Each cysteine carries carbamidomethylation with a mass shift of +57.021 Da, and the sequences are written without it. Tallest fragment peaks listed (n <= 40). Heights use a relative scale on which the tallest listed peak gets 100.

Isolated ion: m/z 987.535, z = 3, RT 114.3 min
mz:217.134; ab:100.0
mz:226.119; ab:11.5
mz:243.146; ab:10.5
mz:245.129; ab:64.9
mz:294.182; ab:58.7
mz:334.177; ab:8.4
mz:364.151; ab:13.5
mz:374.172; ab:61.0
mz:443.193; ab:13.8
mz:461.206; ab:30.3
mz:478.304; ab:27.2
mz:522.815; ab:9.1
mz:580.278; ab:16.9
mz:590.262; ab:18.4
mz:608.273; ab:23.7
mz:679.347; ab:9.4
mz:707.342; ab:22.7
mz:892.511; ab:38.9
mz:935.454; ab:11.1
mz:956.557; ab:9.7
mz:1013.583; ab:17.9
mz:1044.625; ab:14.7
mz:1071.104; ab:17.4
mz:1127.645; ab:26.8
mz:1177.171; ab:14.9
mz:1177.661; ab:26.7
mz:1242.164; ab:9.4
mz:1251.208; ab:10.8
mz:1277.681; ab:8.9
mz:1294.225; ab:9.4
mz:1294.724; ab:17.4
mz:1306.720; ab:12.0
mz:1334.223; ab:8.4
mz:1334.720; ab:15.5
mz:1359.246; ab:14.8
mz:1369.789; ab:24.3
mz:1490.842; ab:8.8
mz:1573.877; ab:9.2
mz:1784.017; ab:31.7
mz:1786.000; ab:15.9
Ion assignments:
  294.182 y2 +FK
  478.304 y4 +AL
  1044.625 y9
  522.815 y9++
  1369.789 y12 +PLD
  1573.877 y14 +GF
  1784.017 y16 +PL
  892.511 y16++
  956.557 y17++ +K
  1013.583 y18++ +N
  1071.104 y19++ +D
  1127.645 y20++ +L
  1177.171 y21++ +V
  1294.225 y23++ +SF
  245.129 b2 +PF
  374.172 b3 +E
  461.206 b4 +S
  608.273 b5 +F
  707.342 b6 +V
  935.454 b8 +LD
  1242.164 b22++
  1277.681 b23++ +A
  1334.223 b24++ +L
  443.193 b4-H2O
  590.262 b5-H2O
  217.134 a2
  580.278 a5
  679.347 a6
  243.146 int. NK
  334.177 int. SFV
  364.151 int. FES
  1294.724 y23++ M+1
  1334.720 b24++ M+1
Match: PFESFVLDNKPLGFPLDRPVVDALFK [99%]
PTMs: none | Calculated mass: 2959.5848 Da | Bond coverage: 15 of 25 | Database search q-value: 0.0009 | Taxon: Bombyx mori | Neutral mass: 2959.583 Da | Peptide ends: one end was not made by the enzyme

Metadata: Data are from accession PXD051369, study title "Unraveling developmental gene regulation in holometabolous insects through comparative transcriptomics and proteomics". The material is from Bombyx mori. Sample details: material: whole animal; time: pupa, day 3 post-pupation; stage: pupa. Enzymatic digestion was performed using trypsin. The instrument in this experiment was Orbitrap Exploris 480; ions were fragmented by HCD.